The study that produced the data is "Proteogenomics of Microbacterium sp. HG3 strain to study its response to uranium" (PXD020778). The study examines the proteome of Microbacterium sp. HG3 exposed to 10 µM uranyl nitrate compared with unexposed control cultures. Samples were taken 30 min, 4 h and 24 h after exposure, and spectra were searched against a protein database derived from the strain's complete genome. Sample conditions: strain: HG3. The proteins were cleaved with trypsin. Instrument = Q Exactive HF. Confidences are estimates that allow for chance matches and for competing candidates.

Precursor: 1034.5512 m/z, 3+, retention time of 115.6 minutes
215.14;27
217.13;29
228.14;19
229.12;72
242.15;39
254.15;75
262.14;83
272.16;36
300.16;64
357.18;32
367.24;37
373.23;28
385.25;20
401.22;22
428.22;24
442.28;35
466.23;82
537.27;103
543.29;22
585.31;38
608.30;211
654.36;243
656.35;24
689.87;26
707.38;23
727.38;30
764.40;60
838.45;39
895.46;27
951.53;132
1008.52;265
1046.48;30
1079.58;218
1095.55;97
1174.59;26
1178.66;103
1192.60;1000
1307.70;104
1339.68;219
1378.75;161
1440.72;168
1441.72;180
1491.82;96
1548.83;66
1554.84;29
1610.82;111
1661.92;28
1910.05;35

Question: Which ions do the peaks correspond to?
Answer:
m/z 262.14: y2 +DK
m/z 466.23: y4 +GF
m/z 537.27: y5 +A
m/z 608.30: y6 +A
m/z 707.38: y7 +V
m/z 764.40: y8 +G
m/z 1008.52: y10 +PF
m/z 1095.55: y11 +S
m/z 1192.60: y12 +P
m/z 1339.68: y13 +F
m/z 1440.72: y14 +T
m/z 1610.82: y16 +GL
m/z 442.28: b4
m/z 654.36: b6 +PD
m/z 838.45: b8 +PS
m/z 951.53: b9 +L
m/z 1079.58: b10 +Q
m/z 1178.66: b11 +V
m/z 1307.70: b12 +E
m/z 1378.75: b13 +A
m/z 689.87: b13++
m/z 1491.82: b14 +L
m/z 1548.83: b15 +G
m/z 1661.92: b16 +L
m/z 1910.05: b18 +TF
m/z 1174.59: y12-H2O
m/z 215.14: internal LT
m/z 228.14: internal QV
m/z 229.12: internal VE
m/z 242.15: internal LQ
m/z 254.15: internal GLT-H2O
m/z 272.16: internal GLT
m/z 300.16: internal VEA
m/z 357.18: internal QVE
m/z 385.25: internal LGLT
m/z 401.22: internal PFGV
m/z 428.22: internal QVEA
m/z 543.29: internal PFGVAA
m/z 585.31: internal PSPFGV
m/z 1441.72: y14 isotope

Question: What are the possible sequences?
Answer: ALTRPDPSLQVEALGLTFPSPFGVAAGFDK
Est. probability: 99%

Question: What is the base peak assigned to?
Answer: The signal at m/z 1192.60 corresponds to y12, namely the last 12 residues (PSPFGVAAGFDK), charge 1+.

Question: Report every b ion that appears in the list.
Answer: b4, b6, b8, b9, b10, b11, b12, b13, b14, b15, b16 and b18.

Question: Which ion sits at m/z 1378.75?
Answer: That peak, m/z 1378.75, is b13: the first 13 residues (ALTRPDPSLQVEA), charge 1+.

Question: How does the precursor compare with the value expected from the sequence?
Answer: Calculation gives m/z 1034.5484, hence an error of +2.7 ppm.